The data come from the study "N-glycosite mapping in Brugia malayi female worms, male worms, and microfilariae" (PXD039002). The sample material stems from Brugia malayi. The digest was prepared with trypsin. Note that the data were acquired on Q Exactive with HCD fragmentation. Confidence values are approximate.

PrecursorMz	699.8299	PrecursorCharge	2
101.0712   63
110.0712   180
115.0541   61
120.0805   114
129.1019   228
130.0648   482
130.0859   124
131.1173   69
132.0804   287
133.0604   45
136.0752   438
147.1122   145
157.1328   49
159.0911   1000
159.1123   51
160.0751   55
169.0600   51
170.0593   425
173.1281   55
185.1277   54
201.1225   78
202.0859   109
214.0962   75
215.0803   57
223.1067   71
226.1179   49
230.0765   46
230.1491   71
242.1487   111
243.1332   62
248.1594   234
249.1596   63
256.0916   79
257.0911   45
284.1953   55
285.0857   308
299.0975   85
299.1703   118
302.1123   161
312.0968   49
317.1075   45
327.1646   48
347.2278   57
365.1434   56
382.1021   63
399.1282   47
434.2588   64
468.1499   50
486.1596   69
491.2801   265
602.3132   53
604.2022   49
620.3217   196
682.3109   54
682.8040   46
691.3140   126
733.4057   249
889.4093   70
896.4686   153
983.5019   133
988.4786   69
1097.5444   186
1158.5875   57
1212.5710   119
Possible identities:
1. WDNSYLEGSVTK, 99%
Mods: none
Calculated mass: 1397.6463 Da
Precursor error: -0.8 ppm
Share of listed intensity explained: 55%
Backbone bonds with an ion: 11 of 11
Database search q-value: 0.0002
Protein: Tensin, putative (Bma-tns-1, A0A4E9FJH6)
Protein's organism: Brugia malayi
Observed mass: 1397.645 Da
Ion assignments: {"y(1)": 147.1122, "y(2)": 248.1594, "y(3)": 347.2278, "y(4)": 434.2588, "y(5)": 491.2801, "y(6)": 620.3217, "y(7)": 733.4057, "y(8)": 896.4686, "y(9)": 983.5019, "y(10)": 1097.5444, "y(11)": 1212.5710, "b(2)": 302.1123, "y(1)-H2O": 129.1019, "y(1)-NH3": 130.0859, "y(2)-H2O": 230.1491, "y(6)-H2O": 602.3132, "b(3)-NH3": 399.1282, "b(4)-NH3": 486.1596, "prec-NH3^2": 691.3140, "int. VT-CO": 173.1281, "int. VT": 201.1225, "int. DN": 230.0765, "int. LE": 243.1332, "int. DNS-H2O": 299.0975, "int. DNS": 317.1075, "int. NSY": 365.1434, "Imm-Y": 136.0752, "Imm-W": 159.0911}